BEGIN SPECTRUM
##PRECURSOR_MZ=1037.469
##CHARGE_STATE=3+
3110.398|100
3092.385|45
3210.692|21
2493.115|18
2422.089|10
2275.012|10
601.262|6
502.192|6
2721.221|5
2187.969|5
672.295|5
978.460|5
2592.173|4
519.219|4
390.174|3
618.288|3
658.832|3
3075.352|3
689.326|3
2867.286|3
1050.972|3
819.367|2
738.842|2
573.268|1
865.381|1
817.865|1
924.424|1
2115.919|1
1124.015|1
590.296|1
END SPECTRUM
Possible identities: {"QNFEVAFSSAETHADC[Carbamidomethyl]PQLLDTEDMVR": "90%"}
Modified residues: carbamidomethylation on C16
Calculated monoisotopic mass: 3109.3757 Da
Intensity explained: 73%
Bonds covered: 11 of 26
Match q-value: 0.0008
Peak annotations: 390.17: b3+ | 502.19: b4-NH3+ | 519.22: b4+ | 590.30: a5+ | 601.26: b5-NH3+ | 618.29: b5+ | 658.83: y11++ | 672.30: b6-NH3+ | 689.33: b6+ | 738.84: y12++ | 817.87: b15++ | 819.37: b7-NH3+ | 865.38: y7+ | 978.46: y8+ | 1050.97: y18++ | 2115.92: b19-NH3+ | 2187.97: y19+ | 2275.01: y20+ | 2422.09: y21+ | 2493.12: y22+ | 2592.17: y23+ | 2721.22: y24+ | 3110.40: precursor+

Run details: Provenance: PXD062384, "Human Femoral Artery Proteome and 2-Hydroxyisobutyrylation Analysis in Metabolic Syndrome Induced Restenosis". Biological source: Homo sapiens. Enzymatic digestion was performed using trypsin. The mass spectrometer used for acquisition was timsTOF Pro. Processing: isotope clusters collapsed and converted to charge 1; other peaks left as measured.